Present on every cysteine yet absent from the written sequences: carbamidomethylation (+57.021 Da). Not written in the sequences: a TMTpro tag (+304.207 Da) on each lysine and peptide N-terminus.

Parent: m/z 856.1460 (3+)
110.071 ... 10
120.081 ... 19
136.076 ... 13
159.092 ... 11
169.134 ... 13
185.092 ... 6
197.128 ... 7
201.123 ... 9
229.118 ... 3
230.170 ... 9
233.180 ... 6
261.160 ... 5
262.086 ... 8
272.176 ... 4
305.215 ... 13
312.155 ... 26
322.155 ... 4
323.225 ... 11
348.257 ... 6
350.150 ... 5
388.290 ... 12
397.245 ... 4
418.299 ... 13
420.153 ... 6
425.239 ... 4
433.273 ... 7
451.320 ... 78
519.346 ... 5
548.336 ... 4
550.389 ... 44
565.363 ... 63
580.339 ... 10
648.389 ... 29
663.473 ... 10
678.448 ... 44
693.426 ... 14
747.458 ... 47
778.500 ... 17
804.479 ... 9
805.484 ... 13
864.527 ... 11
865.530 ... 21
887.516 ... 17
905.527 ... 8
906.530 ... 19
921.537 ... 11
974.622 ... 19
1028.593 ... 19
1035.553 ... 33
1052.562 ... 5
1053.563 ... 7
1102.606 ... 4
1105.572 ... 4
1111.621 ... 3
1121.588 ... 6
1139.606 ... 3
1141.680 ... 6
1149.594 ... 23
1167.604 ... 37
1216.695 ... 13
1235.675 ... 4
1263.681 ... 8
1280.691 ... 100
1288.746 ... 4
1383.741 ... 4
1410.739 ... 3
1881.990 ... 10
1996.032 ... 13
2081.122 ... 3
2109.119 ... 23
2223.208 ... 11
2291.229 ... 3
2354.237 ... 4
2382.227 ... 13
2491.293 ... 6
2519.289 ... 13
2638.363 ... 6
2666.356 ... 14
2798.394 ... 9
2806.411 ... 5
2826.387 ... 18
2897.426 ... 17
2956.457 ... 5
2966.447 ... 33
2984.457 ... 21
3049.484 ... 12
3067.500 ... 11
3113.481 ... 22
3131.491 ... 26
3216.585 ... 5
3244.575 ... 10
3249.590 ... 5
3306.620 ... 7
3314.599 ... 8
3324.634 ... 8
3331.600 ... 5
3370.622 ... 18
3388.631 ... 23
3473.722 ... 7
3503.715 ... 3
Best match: ITEVGTM[Oxidation]NLFLYWINK 99%
Modifications: oxidation on M7
Elemental formula: C108[13C]14H190N22[15N]4O31S
Precursor mass error: -0.0 ppm
Backbone bonds with an ion: 11 of 15
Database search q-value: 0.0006
Precursor neutral mass: 2565.416 Da
Order not shown by the fragments: N8-Y12
Interpreted peaks: [(120.081, "imm. F"), (136.076, "imm. Y"), (159.092, "imm. W"), (305.215, "whole tag"), (418.299, "b_1"), (420.153, "int(GTM[Oxidation]N)"), (451.320, "y_1"), (519.346, "b_2"), (548.336, "y_2-NH3"), (565.363, "y_2"), (648.389, "b_3"), (678.448, "y_3"), (747.458, "b_4"), (804.479, "b_5"), (864.527, "y_4"), (887.516, "b_6-H2O"), (905.527, "b_6"), (1052.562, "b_7"), (1053.563, "b_7 isotope"), (1102.606, "b_8-CH4SO")]

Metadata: Sample source (organism): Rattus norvegicus. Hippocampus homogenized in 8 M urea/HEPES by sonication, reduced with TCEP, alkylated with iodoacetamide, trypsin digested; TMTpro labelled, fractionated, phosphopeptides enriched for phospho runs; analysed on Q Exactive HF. Conditions of this sample: material: hippocampus; time: young adult (8 weeks old at start); tmt mix: ethanol gavage and water gavage rats; fraction: 22. Peptides were produced with trypsin as the protease. Run on Q Exactive HF.